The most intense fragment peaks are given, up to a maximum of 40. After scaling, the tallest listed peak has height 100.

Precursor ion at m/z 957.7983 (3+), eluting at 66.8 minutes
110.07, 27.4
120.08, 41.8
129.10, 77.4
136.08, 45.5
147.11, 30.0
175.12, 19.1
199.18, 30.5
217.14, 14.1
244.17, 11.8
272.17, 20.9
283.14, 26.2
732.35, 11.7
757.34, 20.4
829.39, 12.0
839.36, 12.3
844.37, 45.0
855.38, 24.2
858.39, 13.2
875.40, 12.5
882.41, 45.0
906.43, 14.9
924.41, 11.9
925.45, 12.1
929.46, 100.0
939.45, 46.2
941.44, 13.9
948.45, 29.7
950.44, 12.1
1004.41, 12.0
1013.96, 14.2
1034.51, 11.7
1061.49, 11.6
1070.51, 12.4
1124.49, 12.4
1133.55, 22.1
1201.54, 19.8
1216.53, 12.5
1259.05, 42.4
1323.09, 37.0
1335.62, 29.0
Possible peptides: {"LIKDDFLQQNGYTPYDRFCPFYK": 0.90}
PTMs: none; Elemental formula: C135H191N31O37S; Monoisotopic mass: 2870.3738 Da; Precursor mass error: -0.2 ppm; Intensity explained: 44%; Cleavages seen: 8 of 22; Residues the ladder does not order: D5-F6, Q8-T13, P14-R17, F18-Y22
Annotated peaks:
120.08,Imm-F
129.10,y1-H2O
136.08,Imm-Y
147.11,y1
199.18,a2
882.41,y21³⁺
1013.96,y16²⁺
1034.51,b17²⁺
1061.49,y17-H2O²⁺
1070.51,y17²⁺
1201.54,y19²⁺
1259.05,y20²⁺
1323.09,y21²⁺
1335.62,y10

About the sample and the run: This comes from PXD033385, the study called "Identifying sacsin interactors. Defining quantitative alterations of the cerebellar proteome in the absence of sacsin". Organisms in this study: Homo sapiens and Mus musculus. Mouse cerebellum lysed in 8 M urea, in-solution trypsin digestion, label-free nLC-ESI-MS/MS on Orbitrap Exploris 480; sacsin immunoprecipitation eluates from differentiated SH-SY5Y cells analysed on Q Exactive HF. Experimental condition: strain: C57BL/6; material: cerebellum; genotype: wild type; extract: whole tissue lysate (8 M urea); method: Orbitrap Exploris 480. Cleaved with trypsin. How were the ions fragmented? By HCD.